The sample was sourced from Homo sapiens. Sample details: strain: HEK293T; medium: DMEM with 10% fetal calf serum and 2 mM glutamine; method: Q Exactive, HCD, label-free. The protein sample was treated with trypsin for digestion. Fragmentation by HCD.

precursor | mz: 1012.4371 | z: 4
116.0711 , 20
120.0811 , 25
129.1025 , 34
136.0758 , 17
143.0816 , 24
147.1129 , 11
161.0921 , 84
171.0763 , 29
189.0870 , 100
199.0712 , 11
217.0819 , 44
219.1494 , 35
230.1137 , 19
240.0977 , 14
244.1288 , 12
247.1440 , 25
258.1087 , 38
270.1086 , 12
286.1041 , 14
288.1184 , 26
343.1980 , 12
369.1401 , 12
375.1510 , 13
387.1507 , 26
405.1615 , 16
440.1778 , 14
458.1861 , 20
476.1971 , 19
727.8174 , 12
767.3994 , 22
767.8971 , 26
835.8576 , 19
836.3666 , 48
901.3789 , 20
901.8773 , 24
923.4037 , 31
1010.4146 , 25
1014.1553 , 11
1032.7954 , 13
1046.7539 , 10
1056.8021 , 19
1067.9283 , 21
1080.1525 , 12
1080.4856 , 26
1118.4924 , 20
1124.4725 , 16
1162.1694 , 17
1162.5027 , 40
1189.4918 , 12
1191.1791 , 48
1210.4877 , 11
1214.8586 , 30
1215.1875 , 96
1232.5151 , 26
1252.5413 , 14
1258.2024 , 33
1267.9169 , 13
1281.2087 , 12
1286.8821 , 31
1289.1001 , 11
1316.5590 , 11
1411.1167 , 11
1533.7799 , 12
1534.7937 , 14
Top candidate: TSSEASMDAAYLDKISELDSMMSESDNSKSPC(cam)NNGFK
Probability: 90%
Could also be: nothing close
Modifications: carbamidomethylation on C32
Error: +0.5 ppm
Explained intensity: 74%
Backbone bonds with an ion: 17 of 36
Annotated peaks: 120.0811 imm F, 129.1025 y1-H2O, 136.0758 imm Y, 143.0816 internal AA, 147.1129 y1, 161.0921 a2, 171.0763 b2-H2O, 189.0870 b2, 199.0712 internal SE-H2O, 217.0819 internal SE, 244.1288 internal DK, 258.1087 b3-H2O, 270.1086 internal SEA-H2O, 288.1184 internal SEA, 375.1510 internal SSEA, 387.1507 b4-H2O, 405.1615 b4, 458.1861 b5-H2O, 476.1971 b5, 727.8174 y13++, 835.8576 y15++, 836.3666 y7, 901.3789 y16++, 901.8773 y16++ M+1, 923.4037 y8, 1010.4146 y18++, 1032.7954 y27+++, 1067.9283 y19++, 1080.1525 y29+++, 1080.4856 y29+++ M+1, 1118.4924 y30+++, 1124.4725 y20++, 1162.1694 y31+++, 1162.5027 y31+++ M+1, 1191.1791 y32+++, 1214.8586 y33+++, 1215.1875 y33+++ M+1, 1232.5151 b23++, 1286.8821 y35+++